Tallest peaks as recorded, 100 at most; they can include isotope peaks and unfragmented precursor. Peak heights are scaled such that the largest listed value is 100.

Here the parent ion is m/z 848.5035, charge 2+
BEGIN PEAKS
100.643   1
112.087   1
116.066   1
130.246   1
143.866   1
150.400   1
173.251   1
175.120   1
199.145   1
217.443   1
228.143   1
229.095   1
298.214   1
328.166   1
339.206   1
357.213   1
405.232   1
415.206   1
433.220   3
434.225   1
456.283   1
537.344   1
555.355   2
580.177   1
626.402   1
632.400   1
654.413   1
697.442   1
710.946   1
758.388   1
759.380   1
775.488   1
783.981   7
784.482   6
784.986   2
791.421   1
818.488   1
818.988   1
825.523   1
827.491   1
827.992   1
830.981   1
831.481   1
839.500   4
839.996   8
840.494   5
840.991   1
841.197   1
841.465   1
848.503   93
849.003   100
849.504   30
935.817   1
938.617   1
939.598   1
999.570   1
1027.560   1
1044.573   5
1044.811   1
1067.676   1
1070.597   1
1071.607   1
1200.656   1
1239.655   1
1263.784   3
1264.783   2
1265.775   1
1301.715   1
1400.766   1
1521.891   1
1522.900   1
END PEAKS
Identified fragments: y1+ (175.120), y6+ (626.402), y7+ (697.442), y8+ (825.523), y9+ (938.617), y10+ (1067.676), y12+ (1263.784), y12++ (632.400), y14++ (783.981), b3+ (433.220), b6+ (758.388), b8+ (999.570), b9+ (1070.597), b14+ (1521.891), b3-H2O+ (415.206), a3+ (405.232), precursor-H2O++ (839.500), precursor-NH3++ (839.996), precursor++ (848.503), int(APGI) (339.206), imm R-NH3 (112.087), b3+ isotope (434.225), y14++ isotope (784.482), y14++ 2nd isotope (784.986), precursor-NH3++ isotope (840.494), precursor-NH3++ 2nd isotope (840.991), precursor++ isotope (849.003), precursor++ 2nd isotope (849.504), b9+ isotope (1071.607), y12+ isotope (1264.783), b14+ isotope (1522.900)
Interpretation: EFRPVELKAPGIIAR (confidence 99%)
Modifications: none | Formula: C78H130N22O20 | Backbone bonds with an ion: 8 of 14 | Organism: Nitratidesulfovibrio vulgaris | Neutral mass: 1694.992 Da
Probable second peptide in the scan: VVVVTGVPGVGGTTVTQK (2+), giving b2+ (199.145), b3+ (298.214), b6+ (555.355), y11+ (1044.573), y13+ (1200.656), y14+ (1301.715)

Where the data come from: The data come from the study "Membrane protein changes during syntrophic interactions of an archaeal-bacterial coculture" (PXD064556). The study's record names Nitratidesulfovibrio vulgaris str. Hildenborough and Methanococcus maripaludis S2. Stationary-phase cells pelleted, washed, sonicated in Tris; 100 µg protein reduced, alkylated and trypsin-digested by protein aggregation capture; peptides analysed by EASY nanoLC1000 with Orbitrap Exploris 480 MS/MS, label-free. The sample: material: whole cells; medium: CCMA medium, anaerobic, 37 °C; time: stationary phase. The proteins underwent trypsin digestion. The peptide ions were fragmented by HCD; the mass spectrometer was Orbitrap Exploris 480.